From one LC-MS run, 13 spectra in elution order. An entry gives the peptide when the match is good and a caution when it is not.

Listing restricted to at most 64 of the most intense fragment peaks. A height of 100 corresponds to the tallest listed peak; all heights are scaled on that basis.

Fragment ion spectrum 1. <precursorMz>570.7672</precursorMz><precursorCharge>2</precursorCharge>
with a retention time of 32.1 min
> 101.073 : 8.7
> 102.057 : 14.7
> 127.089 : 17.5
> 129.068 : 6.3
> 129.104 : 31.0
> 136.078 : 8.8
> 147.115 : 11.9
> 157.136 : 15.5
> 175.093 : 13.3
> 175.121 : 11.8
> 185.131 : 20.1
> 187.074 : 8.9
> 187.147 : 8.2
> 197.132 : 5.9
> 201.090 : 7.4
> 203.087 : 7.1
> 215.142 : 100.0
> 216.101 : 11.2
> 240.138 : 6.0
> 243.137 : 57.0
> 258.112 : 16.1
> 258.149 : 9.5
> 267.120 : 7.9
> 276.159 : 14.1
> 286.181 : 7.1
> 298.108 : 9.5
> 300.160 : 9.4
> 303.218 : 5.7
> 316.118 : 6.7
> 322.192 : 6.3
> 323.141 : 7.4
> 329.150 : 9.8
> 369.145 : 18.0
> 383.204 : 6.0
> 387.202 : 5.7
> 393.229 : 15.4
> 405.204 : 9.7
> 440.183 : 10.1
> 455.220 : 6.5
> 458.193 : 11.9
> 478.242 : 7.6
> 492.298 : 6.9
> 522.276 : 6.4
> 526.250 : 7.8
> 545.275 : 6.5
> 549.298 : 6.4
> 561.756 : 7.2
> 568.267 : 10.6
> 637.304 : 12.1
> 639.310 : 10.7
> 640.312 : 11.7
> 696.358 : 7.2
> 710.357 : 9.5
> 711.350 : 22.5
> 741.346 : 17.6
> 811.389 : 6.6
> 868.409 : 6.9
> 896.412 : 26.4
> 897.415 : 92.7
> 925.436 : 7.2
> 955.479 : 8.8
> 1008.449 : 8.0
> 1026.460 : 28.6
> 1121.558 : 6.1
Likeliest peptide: AGSGGN[Deamidated]GM[Oxidation]VAFR (90%)
Marked peaks:
101.073 → a2
129.068 → b2
175.121 → y1
216.101 → b3
322.192 → y2
393.229 → y3
492.298 → y4
526.250 → y11-H2O^2
561.756 → precursor-H2O^2
696.358 → y6
811.389 → y7
868.409 → y8
925.436 → y9

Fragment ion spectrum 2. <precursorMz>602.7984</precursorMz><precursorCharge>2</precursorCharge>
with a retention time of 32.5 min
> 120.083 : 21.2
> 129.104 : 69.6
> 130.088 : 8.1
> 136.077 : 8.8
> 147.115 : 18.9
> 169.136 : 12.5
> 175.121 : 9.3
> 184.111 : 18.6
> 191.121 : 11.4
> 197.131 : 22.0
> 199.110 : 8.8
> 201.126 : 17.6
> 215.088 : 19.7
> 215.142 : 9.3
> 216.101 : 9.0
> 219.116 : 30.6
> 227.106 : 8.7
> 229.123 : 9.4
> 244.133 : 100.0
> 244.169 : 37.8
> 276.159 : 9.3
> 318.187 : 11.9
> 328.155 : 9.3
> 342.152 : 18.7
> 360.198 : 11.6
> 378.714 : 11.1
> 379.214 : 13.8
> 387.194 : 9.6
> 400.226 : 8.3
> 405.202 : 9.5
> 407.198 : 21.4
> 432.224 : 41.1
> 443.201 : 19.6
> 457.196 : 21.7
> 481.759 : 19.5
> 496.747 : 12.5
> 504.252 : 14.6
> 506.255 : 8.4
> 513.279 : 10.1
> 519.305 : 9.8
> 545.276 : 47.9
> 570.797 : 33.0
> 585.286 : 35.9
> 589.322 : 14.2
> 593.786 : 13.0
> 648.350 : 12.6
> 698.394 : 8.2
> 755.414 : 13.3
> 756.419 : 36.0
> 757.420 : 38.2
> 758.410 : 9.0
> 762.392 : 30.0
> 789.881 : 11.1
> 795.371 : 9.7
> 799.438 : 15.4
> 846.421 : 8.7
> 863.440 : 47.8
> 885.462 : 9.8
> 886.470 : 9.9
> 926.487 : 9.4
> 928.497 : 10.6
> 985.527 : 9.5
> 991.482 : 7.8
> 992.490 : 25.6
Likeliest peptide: C[Pyro-carbamidomethyl]VVTNEM[Oxidation]KPK (75%) or another sequence or form (25%)
Marked peaks:
129.104 → y1-H2O
130.088 → y1-NH3
147.115 → y1
215.088 → a2
244.169 → y2
342.152 → b3
400.226 → y7-CH4SO^2
432.224 → y7^2
443.201 → b4
481.759 → y8^2
519.305 → y4
570.797 → precursor-CH4SO^2
593.786 → precursor-H2O^2
648.350 → y5
698.394 → y6-CH4SO
762.392 → y6
799.438 → y7-CH4SO
846.421 → y7-NH3
863.440 → y7

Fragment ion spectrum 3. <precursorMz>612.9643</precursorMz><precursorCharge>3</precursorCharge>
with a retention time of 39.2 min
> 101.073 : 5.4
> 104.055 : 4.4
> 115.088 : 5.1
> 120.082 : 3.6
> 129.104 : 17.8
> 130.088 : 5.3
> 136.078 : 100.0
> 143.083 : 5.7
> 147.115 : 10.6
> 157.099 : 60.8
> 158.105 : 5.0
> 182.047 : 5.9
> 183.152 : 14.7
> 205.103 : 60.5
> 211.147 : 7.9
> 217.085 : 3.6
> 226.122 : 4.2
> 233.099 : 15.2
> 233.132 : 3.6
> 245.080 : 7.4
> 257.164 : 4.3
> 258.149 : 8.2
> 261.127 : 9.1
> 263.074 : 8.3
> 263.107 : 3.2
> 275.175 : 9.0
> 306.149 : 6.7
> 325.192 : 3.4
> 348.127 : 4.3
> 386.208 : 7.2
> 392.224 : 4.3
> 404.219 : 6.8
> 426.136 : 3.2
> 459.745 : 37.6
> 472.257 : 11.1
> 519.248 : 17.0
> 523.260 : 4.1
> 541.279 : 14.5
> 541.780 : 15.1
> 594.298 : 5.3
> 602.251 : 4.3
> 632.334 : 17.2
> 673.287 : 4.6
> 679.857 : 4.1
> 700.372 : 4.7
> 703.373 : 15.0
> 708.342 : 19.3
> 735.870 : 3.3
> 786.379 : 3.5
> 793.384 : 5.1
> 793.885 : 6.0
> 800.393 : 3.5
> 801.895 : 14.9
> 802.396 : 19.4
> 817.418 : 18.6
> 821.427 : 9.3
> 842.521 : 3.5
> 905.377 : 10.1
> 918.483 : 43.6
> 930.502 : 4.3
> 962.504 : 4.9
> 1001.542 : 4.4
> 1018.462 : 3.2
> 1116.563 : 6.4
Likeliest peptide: TMDENKDALNALDEQK selected as M+2 (99%)
Marked peaks:
101.073 → Imm-Q
104.055 → Imm-M
129.104 → y1-H2O
130.088 → y1-NH3
147.115 → y1
205.103 → a2
233.099 → b2
257.164 → y2-H2O
258.149 → y2-NH3
275.175 → y2
348.127 → b3
386.208 → y3-H2O
404.219 → y3
519.248 → y4
632.334 → y5
679.857 → y12^2
703.373 → y6
735.870 → y13-NH3^2
793.384 → y14-NH3^2
793.885 → y14-NH3^2+i
800.393 → y7-NH3
801.895 → y14^2
802.396 → y14^2+i
817.418 → y7
905.377 → b8
930.502 → y8
1001.542 → y9
1018.462 → b9
1116.563 → y10

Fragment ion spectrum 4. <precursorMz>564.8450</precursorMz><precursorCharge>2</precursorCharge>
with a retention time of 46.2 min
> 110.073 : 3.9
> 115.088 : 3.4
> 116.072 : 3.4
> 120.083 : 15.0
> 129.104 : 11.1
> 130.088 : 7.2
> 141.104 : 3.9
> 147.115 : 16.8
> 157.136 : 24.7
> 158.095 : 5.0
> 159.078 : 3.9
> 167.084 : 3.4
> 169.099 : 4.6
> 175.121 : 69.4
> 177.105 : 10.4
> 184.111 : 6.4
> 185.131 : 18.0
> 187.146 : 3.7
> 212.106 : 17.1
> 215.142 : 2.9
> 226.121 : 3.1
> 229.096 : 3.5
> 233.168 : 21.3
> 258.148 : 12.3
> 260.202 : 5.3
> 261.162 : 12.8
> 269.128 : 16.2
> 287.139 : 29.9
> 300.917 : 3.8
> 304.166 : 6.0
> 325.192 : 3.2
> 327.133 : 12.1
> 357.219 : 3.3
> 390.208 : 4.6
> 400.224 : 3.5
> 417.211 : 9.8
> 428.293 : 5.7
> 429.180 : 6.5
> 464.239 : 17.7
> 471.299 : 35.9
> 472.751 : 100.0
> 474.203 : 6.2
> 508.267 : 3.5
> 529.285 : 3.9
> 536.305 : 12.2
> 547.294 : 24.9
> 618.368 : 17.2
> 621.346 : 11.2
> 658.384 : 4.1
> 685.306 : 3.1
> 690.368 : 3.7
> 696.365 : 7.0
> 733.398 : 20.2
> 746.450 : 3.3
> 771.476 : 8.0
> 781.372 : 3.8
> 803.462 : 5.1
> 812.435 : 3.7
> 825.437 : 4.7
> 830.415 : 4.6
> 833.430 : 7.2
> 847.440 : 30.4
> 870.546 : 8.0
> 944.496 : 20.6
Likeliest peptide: TGVVIETPALK selected as M+1 (90%)
Marked peaks:
129.104 → y1-H2O
130.088 → y1-NH3
147.115 → y1
159.078 → b2
258.148 → b3
260.202 → y2
357.219 → b4
428.293 → y4
658.384 → y6
771.476 → y7
870.546 → y8

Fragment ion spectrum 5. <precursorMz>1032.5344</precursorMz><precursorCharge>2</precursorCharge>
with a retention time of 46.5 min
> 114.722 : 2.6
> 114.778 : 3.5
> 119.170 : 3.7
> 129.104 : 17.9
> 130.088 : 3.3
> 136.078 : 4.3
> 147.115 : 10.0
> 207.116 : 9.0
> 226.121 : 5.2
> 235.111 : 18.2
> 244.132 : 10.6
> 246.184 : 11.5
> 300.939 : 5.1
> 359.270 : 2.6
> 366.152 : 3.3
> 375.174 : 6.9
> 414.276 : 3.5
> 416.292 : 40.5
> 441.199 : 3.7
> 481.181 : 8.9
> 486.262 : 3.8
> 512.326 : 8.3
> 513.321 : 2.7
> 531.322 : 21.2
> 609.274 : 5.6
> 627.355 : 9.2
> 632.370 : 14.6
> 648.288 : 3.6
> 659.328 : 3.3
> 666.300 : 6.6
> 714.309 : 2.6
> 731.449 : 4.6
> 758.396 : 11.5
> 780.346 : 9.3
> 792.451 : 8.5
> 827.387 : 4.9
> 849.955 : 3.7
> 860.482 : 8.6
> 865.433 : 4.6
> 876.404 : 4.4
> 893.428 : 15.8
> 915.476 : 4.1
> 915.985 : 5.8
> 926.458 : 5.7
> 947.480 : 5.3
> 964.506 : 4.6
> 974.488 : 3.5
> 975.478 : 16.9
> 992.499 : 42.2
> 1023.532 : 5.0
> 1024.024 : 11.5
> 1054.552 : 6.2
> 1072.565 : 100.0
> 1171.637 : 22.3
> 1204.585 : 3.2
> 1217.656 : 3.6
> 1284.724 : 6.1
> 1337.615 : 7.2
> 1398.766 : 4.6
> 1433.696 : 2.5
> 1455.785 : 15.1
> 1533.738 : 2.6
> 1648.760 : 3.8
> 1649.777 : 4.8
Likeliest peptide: AYMDKGNLVPDEVTN[Deamidated]GIVK (99%)
Marked peaks:
129.104 → y1-H2O
130.088 → y1-NH3
136.078 → Imm-Y
147.115 → y1
207.116 → a2
235.111 → b2
244.132 → internal DK
246.184 → y2
359.270 → y3
366.152 → b3
375.174 → internal MDK
416.292 → y4
481.181 → b4
531.322 → y5
609.274 → b5
632.370 → y6
648.288 → b6-H2O
666.300 → b6
780.346 → b7
792.451 → y15^2
849.955 → y16^2
860.482 → y8
865.433 → a8
876.404 → b8-NH3
893.428 → b8
915.476 → y17^2
915.985 → y17^2+i
964.506 → a9
974.488 → b9-H2O
975.478 → b9-NH3
992.499 → b9
1023.532 → precursor-H2O^2
1024.024 → precursor-NH3^2
1054.552 → y10-H2O
1072.565 → y10
1171.637 → y11
1204.585 → b11
1284.724 → y12
1398.766 → y13
1455.785 → y14
1533.738 → b14
1648.760 → b15
1649.777 → b15+i

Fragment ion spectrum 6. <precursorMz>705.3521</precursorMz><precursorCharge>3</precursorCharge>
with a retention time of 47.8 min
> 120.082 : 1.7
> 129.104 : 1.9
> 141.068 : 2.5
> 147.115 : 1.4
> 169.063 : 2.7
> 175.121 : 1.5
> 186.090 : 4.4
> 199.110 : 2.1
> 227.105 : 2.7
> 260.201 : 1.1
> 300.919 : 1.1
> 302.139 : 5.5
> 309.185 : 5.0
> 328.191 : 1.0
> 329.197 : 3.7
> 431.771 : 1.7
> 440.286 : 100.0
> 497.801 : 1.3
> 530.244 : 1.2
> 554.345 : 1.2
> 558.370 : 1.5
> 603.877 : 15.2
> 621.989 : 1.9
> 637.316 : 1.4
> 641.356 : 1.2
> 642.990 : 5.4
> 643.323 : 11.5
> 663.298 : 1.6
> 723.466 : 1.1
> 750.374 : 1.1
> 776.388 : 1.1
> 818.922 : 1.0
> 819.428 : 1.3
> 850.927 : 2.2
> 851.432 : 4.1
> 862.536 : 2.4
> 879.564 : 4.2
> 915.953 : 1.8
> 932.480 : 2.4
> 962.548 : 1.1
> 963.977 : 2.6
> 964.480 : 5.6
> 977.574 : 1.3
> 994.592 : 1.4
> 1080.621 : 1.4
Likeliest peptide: ANPESNDM[Oxidation]FKEFQGIQIK selected as M+2 (85%) or another sequence or form (15%)
Marked peaks:
120.082 → Imm-F
129.104 → y1-H2O
147.115 → y1
169.063 → b2-NH3
186.090 → b2
260.201 → y2
558.370 → y5
642.990 → y16^3
643.323 → y16^3+i
850.927 → y14^2
851.432 → y14^2+i
962.548 → y8
963.977 → y16^2
964.480 → y16^2+i

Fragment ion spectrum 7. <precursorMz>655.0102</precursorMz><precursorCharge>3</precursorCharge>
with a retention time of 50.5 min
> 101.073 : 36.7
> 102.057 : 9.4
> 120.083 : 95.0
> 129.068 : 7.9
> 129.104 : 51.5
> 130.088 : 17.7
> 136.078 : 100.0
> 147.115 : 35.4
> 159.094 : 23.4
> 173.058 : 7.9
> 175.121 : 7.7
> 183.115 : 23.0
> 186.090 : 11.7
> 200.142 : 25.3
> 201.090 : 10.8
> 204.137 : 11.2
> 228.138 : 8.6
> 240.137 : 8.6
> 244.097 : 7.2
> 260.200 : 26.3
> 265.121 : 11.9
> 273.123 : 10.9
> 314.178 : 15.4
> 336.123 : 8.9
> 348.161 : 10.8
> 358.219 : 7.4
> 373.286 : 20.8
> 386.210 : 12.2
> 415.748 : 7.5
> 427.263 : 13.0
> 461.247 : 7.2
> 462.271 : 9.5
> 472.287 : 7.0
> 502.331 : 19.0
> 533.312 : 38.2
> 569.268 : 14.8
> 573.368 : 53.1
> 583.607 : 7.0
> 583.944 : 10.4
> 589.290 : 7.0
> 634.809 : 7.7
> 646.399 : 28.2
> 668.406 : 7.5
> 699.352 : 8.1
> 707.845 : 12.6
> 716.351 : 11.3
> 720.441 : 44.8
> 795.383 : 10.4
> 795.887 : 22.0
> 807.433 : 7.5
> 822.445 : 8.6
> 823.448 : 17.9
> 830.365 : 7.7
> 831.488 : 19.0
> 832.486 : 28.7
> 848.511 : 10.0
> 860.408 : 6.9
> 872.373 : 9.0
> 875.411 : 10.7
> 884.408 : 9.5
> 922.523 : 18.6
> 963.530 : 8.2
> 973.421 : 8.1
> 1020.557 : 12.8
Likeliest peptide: KIETPVNQDEFDELVGK selected as M+2 (65%) or another sequence or form (35%)
Marked peaks:
101.073 → Imm-Q
102.057 → Imm-E
120.083 → Imm-F
129.104 → y1-H2O
130.088 → y1-NH3
147.115 → y1
204.137 → y2
472.287 → b4
668.406 → b6
795.887 → y14^2
807.433 → y7
860.408 → y15^2

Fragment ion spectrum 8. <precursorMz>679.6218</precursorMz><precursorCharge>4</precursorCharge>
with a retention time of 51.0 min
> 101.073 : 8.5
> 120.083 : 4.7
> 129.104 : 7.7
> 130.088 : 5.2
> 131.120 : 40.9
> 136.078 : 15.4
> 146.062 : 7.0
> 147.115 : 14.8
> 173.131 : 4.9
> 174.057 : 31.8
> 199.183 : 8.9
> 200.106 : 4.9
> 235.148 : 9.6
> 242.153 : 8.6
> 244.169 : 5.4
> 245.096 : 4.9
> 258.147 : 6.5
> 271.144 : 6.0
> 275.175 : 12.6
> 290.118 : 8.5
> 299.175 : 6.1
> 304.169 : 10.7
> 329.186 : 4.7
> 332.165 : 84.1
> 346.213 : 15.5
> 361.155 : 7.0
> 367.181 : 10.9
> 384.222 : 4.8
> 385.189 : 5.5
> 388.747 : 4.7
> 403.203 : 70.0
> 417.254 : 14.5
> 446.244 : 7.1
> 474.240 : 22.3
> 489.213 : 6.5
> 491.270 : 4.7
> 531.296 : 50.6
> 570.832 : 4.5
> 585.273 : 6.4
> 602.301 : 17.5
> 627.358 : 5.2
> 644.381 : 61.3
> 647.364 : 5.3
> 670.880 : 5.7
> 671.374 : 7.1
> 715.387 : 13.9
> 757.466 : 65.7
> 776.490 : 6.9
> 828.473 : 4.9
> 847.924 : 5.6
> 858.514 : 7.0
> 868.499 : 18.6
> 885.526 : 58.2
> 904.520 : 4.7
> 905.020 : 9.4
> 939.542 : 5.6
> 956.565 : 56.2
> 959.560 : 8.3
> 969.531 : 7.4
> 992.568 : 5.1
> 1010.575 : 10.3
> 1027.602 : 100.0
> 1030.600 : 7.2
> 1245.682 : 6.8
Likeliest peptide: IQGIYTTPEAQM[Oxidation]IFIDTPGIHKPK selected as M+1 (75%) or another sequence or form (25%)
Marked peaks:
101.073 → Imm-Q
120.083 → Imm-F
129.104 → y1-H2O
130.088 → y1-NH3
136.078 → Imm-Y
147.115 → y1
242.153 → b2
244.169 → y2
299.175 → b3
388.747 → y7^2
776.490 → y7
969.531 → y17^2
992.568 → y9

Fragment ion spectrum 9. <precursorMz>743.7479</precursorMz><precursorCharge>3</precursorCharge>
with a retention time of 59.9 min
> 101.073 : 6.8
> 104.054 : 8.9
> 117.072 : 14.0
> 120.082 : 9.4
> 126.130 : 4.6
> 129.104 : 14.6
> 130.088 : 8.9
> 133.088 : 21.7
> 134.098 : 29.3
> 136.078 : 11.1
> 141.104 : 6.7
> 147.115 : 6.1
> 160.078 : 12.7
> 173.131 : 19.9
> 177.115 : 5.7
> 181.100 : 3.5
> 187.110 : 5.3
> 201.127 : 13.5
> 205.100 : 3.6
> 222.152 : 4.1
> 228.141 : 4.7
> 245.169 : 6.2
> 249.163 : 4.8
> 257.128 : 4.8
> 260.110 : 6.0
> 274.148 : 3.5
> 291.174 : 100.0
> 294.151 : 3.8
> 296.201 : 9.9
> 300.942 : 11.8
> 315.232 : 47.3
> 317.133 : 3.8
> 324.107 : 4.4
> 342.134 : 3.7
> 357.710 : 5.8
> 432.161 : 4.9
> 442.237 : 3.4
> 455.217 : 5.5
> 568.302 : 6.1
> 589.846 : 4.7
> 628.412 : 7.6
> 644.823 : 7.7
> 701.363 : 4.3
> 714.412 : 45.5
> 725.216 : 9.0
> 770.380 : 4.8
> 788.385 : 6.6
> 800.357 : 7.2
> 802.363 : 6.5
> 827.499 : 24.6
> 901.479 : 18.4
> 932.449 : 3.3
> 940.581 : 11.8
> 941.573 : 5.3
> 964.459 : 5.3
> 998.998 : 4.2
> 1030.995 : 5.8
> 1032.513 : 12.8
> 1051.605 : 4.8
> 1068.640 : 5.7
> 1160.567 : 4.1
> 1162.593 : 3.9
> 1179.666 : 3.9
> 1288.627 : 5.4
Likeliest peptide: KIDESQSLMQQIIPEDLLK selected as M+1 (90%)
Marked peaks:
101.073 → Imm-Q
104.054 → Imm-M
129.104 → y1-H2O
130.088 → y1-NH3
147.115 → y1
342.134 → internal PED
357.710 → y6^2
442.237 → b8-H2O^2
455.217 → internal IPED
568.302 → internal PEDLL
589.846 → y10-H2O^2
644.823 → b11^2
701.363 → b12^2
714.412 → y6
770.380 → b7-H2O
788.385 → b7
827.499 → y7
901.479 → b8
940.581 → y8
1032.513 → b9
1051.605 → y9-NH3
1068.640 → y9
1160.567 → b10
1179.666 → y10-NH3
1288.627 → b11

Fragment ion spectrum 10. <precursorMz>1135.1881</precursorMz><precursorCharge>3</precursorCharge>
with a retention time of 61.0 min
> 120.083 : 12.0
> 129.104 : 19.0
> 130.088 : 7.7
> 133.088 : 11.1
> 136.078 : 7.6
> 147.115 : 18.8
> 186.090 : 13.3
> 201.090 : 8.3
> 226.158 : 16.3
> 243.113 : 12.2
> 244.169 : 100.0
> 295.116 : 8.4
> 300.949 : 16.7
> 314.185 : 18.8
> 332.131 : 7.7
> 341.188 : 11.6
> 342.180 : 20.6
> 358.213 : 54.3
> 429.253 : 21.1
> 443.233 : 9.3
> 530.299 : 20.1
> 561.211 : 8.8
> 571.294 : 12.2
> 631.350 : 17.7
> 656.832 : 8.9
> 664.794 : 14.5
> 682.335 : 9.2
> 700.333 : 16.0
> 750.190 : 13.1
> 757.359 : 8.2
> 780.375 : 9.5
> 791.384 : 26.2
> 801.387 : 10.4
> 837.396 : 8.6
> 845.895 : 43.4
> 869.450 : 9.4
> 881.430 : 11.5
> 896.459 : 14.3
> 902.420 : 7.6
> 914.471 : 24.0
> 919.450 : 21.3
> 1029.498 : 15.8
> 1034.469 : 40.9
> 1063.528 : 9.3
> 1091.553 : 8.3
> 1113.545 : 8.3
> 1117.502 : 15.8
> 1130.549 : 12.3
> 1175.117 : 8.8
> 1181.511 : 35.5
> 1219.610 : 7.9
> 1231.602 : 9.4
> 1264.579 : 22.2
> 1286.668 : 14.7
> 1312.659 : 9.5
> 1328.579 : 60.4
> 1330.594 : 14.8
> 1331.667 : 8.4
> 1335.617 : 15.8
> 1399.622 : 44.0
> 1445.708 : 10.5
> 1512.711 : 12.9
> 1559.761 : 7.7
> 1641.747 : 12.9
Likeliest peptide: GQGVTQETLDTTVDNMAELAFM[Oxidation]DQC[Carbamidomethyl]TTANPK selected as M+1 (95%)
Marked peaks:
120.083 → Imm-F
129.104 → y1-H2O
130.088 → y1-NH3
147.115 → y1
186.090 → b2
201.090 → internal AE
226.158 → y2-H2O
243.113 → b3
244.169 → y2
295.116 → internal FM[Oxidation]
314.185 → a4
332.131 → internal MAE
341.188 → y3-NH3
342.180 → b4
358.213 → y3
429.253 → y4
443.233 → b5
530.299 → y5
571.294 → b6
631.350 → y6
664.794 → y11^2
700.333 → b7
791.384 → y7
801.387 → b8
896.459 → b9-H2O
902.420 → y8-NH3
914.471 → b9
919.450 → y8
1029.498 → b10
1034.469 → y9
1130.549 → b11
1181.511 → y10
1231.602 → b12
1264.579 → y11-CH4SO
1312.659 → b13-H2O
1328.579 → y11
1335.617 → y12-CH4SO
1399.622 → y12
1445.708 → b14
1512.711 → y13
1641.747 → y14

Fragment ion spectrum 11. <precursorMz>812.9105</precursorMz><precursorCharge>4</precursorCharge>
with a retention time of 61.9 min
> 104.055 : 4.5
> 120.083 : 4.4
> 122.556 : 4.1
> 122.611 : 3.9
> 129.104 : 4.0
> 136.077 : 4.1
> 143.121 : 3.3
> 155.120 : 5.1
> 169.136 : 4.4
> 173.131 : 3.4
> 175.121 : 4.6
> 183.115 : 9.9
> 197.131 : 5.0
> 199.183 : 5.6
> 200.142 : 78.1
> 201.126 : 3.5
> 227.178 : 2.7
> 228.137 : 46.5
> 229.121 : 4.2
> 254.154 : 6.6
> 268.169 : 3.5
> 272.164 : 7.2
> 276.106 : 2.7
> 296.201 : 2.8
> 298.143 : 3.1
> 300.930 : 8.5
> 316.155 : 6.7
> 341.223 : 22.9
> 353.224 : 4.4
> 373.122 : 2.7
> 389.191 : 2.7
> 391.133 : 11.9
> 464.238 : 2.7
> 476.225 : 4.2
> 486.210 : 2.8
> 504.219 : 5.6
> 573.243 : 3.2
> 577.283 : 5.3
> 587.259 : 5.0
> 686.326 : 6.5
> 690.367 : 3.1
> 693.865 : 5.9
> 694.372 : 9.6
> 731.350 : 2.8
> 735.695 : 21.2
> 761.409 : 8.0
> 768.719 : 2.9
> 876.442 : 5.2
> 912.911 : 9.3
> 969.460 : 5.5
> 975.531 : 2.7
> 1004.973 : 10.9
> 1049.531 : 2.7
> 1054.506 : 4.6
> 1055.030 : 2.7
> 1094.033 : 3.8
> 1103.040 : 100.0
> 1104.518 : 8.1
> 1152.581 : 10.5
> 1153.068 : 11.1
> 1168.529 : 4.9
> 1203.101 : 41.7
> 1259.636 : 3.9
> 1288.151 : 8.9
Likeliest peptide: NLIDSMGITVPVALHLD[Dehydrated]HGDYEDALEC[Carbamidomethyl]IR (40%) or NLIDSMGITVPVALHLDHGD[Dehydrated]YEDALEC[Carbamidomethyl]IR (40%) or NLIDSMGITVPVALHLDHGDYE[Dehydrated]DALEC[Carbamidomethyl]IR (5%) or another sequence or form (15%)
The doubt is over which residue is modified.
Marked peaks for the first candidate:
104.055 → Imm-M
136.077 → Imm-Y
169.136 → internal VP-CO
173.131 → internal TV-CO
175.121 → y1
183.115 → internal TV-H2O
197.131 → internal VP
199.183 → internal LI-CO
200.142 → a2
201.126 → internal TV
227.178 → internal LI
228.137 → b2
229.121 → internal ID
254.154 → internal GIT-H2O
268.169 → internal PVA
272.164 → internal GIT
276.106 → internal SMG
296.201 → internal VPV
298.143 → internal IDS-H2O
316.155 → internal IDS
341.223 → b3
389.191 → internal SMGI
391.133 → internal DSMG
577.283 → y4
690.367 → y5
694.372 → b20^3
731.350 → b7
735.695 → y19^3
761.409 → y6
768.719 → y20^3
876.442 → y7
912.911 → y15^2
969.460 → y16^2
1004.973 → y17^2
1054.506 → y18^2
1094.033 → y19-H2O^2
1103.040 → y19^2
1152.581 → y20^2
1203.101 → y21^2
1259.636 → y22^2
1288.151 → y23^2

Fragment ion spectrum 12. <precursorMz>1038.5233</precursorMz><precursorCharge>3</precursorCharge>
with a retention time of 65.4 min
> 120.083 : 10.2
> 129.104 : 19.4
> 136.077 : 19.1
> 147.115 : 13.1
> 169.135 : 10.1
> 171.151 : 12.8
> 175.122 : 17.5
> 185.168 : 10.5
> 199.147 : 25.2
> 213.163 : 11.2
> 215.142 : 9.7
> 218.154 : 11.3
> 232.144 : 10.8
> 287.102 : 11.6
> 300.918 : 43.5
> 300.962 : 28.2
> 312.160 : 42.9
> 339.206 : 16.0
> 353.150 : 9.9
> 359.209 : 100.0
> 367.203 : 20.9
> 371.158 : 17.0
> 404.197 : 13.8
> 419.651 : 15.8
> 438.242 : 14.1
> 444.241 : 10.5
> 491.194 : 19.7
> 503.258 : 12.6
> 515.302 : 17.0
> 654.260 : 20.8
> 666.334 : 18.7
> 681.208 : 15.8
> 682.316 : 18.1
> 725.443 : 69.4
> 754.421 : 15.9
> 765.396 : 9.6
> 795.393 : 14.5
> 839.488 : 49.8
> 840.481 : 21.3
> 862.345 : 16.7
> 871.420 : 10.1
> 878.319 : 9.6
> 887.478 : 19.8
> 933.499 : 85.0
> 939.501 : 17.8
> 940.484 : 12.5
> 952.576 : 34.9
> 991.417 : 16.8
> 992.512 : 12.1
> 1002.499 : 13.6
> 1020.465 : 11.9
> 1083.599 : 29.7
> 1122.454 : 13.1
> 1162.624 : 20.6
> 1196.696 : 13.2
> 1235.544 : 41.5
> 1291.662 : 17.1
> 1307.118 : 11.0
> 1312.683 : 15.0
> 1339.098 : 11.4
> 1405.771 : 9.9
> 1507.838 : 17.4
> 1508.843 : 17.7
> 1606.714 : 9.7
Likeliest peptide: IMPEEDM[Oxidation]PYLPDGTPVDIMLNPLGVPSR selected as M+1 (60%) or IM[Oxidation]PEEDMPYLPDGTPVDIMLNPLGVPSR selected as M+1 (25%)
The doubt is over which residue is modified.
Marked peaks for the first candidate:
136.077 → Imm-Y
175.122 → y1
312.160 → internal PVD
359.209 → y3
371.158 → internal PDGT
515.302 → y5
725.443 → y7
754.421 → y14^2
839.488 → y8
862.345 → b7
939.501 → y18^2
952.576 → y9
1083.599 → y10
1122.454 → b9
1196.696 → y11
1235.544 → b10
1312.683 → y24-H2O^2
1507.838 → y14
1508.843 → y14+i

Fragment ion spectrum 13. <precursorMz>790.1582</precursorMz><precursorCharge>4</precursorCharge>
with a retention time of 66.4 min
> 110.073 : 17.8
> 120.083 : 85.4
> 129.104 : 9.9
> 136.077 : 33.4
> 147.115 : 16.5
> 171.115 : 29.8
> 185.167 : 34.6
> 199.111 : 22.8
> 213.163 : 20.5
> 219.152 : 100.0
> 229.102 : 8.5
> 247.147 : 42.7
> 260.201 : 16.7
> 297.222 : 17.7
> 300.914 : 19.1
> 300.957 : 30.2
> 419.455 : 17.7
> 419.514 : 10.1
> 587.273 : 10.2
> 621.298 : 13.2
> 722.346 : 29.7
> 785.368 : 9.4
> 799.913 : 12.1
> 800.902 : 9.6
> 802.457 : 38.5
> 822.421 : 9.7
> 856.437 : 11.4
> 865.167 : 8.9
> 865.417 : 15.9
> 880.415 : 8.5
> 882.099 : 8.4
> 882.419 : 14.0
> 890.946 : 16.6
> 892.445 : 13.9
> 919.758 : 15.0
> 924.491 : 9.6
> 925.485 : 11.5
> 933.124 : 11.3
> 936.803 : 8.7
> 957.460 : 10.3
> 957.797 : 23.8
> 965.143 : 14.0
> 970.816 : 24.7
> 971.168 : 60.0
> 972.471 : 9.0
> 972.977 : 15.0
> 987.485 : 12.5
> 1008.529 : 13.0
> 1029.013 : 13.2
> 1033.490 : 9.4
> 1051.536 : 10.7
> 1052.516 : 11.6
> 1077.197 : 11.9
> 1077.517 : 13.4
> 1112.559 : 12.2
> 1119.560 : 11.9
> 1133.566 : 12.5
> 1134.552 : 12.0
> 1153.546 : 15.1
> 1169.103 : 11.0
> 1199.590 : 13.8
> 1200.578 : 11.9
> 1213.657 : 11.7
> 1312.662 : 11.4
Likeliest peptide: FVLSAGHGSMLLYSMLHLSGYAVTMDDLK selected as M+1 (99%)
Marked peaks:
110.073 → Imm-H
120.083 → Imm-F
129.104 → y1-H2O
136.077 → Imm-Y
147.115 → y1
171.115 → internal AV
185.167 → internal VL-CO
213.163 → internal VL
219.152 → a2
247.147 → b2
260.201 → y2
621.298 → y5
722.346 → y6
856.437 → b9
880.415 → y24^3
882.419 → y16-NH3^2
890.946 → y16^2
892.445 → y8
933.124 → y26^3
970.816 → y27^3
972.471 → y17^2
972.977 → y17^2+i
987.485 → b10
1029.013 → y18^2
1051.536 → b20^2
1112.559 → y10
1199.590 → y11
1213.657 → b12
1312.662 → y12

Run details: Enzyme used for proteolysis: trypsin. Acquisition details: instrument Q Exactive HF-X, fragmentation HCD.